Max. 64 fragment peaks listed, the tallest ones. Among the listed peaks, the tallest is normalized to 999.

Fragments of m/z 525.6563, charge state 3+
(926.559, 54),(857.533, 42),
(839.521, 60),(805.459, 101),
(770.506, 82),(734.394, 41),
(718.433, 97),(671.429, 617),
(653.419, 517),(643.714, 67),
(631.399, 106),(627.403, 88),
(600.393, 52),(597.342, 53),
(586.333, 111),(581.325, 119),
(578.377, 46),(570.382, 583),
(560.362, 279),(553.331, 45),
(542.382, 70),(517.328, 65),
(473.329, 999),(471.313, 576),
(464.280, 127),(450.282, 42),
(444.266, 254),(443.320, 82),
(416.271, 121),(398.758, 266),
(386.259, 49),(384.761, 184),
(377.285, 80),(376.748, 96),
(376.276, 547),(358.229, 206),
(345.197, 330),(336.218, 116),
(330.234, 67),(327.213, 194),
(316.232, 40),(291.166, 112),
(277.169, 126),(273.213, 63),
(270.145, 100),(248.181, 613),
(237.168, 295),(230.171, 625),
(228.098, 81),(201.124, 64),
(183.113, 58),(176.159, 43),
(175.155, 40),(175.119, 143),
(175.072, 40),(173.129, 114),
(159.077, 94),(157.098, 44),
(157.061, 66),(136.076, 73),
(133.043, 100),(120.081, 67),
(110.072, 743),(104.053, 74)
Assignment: (+229.16)-GALVTVSSASPK(+229.16) (99%)
Modifications: a TMT 6/10/11-plex tag on the N-terminus and a TMT 6/10/11-plex tag on K12; Theoretical neutral mass: 1573.9445 Da; Mass error: +1.6 ppm; Matched intensity: 55%; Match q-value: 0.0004; Observed mass: 1573.947 Da; Cleavage: one end was not made by the enzyme; Order not fixed by the main ion series: G1-A2
Labelled peaks:
y1 376.276
y2 473.329
y2++ 237.168
y3 560.362
y4 631.399
y5 718.433
y6 805.459
b2 358.229
b3 471.313
b4 570.382
b5 671.429
b7 857.533
b5-H2O 653.419
b7-H2O 839.521
b8-H2O 926.559
a2 330.234
a3 443.320
int SS-H2O 157.061
int SA 159.077
int VT-CO 173.129
int SS 175.072
int VT-H2O 183.113
int VT 201.124
tag ion 230.171

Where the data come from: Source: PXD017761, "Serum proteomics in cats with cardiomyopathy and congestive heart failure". The sample derives from Felis catus. Experimental condition: material: serum. Proteolytic enzyme: trypsin. Instrument for these spectra: Q Exactive.